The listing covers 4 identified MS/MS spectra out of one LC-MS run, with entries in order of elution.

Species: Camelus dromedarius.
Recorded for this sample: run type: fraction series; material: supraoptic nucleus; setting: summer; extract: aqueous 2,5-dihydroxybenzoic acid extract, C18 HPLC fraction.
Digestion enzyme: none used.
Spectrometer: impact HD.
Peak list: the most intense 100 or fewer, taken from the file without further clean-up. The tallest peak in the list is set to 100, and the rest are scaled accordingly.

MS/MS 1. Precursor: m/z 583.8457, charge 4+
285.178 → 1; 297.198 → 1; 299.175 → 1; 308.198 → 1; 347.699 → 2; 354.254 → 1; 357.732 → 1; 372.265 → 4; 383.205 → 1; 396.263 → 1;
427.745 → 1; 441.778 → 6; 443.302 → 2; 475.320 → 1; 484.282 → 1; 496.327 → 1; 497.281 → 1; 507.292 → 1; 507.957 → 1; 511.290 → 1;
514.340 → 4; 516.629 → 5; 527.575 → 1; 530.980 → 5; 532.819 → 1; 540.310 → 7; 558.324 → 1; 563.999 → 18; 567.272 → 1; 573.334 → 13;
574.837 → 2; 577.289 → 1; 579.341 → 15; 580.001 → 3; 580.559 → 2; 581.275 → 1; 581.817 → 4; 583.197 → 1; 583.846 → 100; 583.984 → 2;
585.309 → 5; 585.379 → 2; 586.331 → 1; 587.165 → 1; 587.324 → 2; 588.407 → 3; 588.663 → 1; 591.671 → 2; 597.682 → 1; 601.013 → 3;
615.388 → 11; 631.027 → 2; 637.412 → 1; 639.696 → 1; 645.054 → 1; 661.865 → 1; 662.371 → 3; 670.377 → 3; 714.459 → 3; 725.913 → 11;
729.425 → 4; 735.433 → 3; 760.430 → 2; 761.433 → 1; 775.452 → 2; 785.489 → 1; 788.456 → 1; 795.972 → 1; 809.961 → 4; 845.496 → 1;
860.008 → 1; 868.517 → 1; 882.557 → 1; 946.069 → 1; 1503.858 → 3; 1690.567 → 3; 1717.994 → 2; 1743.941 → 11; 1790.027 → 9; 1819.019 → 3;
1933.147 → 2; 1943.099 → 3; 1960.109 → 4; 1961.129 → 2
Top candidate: PERTIPITREEKPAVTAAPKK (very strong)
Fragment ions: 297.198 -> internal KPA, 299.175 -> b5^2, 308.198 -> y6^2, 347.699 -> b6^2, 354.254 -> y3-18, 357.732 -> y7^2, 372.265 -> y3, 383.205 -> b3, 396.263 -> internal KPAV, 441.778 -> y9^2, 443.302 -> y4, 484.282 -> b12^3, 511.290 -> internal PAVTAA, 514.340 -> y5, 516.629 -> b13^3, 532.819 -> b9^2, 540.310 -> b14^3, 573.334 -> b15^3, 579.341 -> y16^3, 583.846 -> precursor^4, 615.388 -> y6, 661.865 -> b11^2, 714.459 -> y7, 725.913 -> b12^2, 729.425 -> b20^3, 785.489 -> y8, 809.961 -> b14^2, 860.008 -> y16-17^2, 868.517 -> y16^2, 882.557 -> y9, 1717.994 -> b15, 1819.019 -> b16, 1933.147 -> y18-17, 1943.099 -> b18-18

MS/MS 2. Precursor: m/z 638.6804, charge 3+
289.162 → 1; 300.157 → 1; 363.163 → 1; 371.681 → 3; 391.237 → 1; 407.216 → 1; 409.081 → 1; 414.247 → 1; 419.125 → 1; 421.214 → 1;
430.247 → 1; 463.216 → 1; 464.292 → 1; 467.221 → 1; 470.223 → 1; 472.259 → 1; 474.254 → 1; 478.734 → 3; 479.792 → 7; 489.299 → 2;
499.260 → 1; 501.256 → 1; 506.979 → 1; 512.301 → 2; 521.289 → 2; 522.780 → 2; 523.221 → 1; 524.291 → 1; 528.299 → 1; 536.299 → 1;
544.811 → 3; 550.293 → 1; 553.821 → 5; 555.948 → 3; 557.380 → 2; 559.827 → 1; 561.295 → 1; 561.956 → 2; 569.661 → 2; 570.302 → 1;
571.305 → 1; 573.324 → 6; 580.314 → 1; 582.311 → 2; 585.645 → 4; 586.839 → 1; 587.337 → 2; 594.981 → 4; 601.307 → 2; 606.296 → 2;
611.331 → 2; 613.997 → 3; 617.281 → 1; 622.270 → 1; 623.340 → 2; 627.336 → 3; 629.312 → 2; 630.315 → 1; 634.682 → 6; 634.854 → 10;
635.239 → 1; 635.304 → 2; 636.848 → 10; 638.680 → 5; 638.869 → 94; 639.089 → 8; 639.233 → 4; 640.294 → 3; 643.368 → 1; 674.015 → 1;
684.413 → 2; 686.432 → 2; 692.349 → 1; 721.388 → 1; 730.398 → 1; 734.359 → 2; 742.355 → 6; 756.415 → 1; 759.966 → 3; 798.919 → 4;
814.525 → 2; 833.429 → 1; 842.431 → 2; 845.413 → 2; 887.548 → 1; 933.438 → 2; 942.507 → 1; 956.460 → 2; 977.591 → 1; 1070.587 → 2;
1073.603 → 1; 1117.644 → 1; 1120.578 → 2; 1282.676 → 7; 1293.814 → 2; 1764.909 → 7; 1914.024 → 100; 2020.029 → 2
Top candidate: AREVGNDVDAGERVKSVL (strong)
Fragment ions: 363.163 -> b7-17^2, 371.681 -> b7^2, 421.214 -> b8^2, 470.223 -> b9-17^2, 478.734 -> b9^2, 479.792 -> y9^2, 528.299 -> y10-18^2, 586.839 -> y11^2, 627.336 -> b6, 638.680 -> precursor^3, 721.388 -> y14-17^2, 742.355 -> b7, 798.919 -> b15^2, 833.429 -> b16-18^2, 842.431 -> b16^2, 887.548 -> y8, 956.460 -> b9, 1073.603 -> y10, 1764.909 -> b17-18, 1914.024 -> precursor

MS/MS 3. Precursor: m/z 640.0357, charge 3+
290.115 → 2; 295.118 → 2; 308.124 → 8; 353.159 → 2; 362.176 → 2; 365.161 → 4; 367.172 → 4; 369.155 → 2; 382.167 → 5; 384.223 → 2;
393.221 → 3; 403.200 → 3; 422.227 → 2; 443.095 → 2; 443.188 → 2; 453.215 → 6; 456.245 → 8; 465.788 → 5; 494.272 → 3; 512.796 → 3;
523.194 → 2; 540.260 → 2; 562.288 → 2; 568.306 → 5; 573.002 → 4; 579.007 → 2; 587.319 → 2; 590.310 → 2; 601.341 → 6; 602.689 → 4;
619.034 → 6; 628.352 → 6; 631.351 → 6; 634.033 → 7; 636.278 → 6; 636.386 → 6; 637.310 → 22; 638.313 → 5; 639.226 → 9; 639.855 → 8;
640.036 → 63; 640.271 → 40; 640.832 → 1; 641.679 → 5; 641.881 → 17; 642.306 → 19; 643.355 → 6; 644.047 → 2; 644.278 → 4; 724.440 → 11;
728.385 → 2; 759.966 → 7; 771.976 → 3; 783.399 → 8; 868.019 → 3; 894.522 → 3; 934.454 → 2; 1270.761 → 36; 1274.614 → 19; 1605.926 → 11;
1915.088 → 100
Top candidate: (+42.01)-AAQSAPKVVLKSTTKM(+15.99)SL (strong)
Fragment ions: 382.167 -> b4-18, 453.215 -> b5-18, 456.245 -> y8^2, 494.272 -> y4, 512.796 -> y9^2, 634.033 -> precursor-18^3, 640.036 -> precursor^3, 724.440 -> y13^2, 759.966 -> y14^2, 783.399 -> y7, 894.522 -> b9, 1605.926 -> y15

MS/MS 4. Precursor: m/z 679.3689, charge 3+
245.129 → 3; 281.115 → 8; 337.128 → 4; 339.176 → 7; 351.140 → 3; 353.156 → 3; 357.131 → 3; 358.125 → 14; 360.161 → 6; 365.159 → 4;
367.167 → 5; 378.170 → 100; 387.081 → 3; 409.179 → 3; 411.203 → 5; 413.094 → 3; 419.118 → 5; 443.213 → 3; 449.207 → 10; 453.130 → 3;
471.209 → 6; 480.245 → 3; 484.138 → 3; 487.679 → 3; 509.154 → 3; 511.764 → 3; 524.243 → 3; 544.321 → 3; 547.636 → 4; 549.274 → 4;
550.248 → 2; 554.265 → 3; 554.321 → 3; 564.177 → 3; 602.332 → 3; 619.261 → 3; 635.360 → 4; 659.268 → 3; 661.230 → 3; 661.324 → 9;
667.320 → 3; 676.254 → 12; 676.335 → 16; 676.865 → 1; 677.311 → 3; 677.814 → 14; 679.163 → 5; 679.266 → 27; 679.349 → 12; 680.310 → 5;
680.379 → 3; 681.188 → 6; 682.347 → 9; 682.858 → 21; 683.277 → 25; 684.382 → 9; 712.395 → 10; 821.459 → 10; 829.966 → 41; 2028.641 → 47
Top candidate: (+42.01)-AEDIKIKIKNYQTAPFD (strong)
Fragment ions: 245.129 -> internal PF, 281.115 -> y2, 358.125 -> b3, 360.161 -> y3-18, 378.170 -> y3, 443.213 -> a4, 449.207 -> y4, 471.209 -> b4, 550.248 -> y5, 712.395 -> b6, 821.459 -> b14-17^2, 829.966 -> b14^2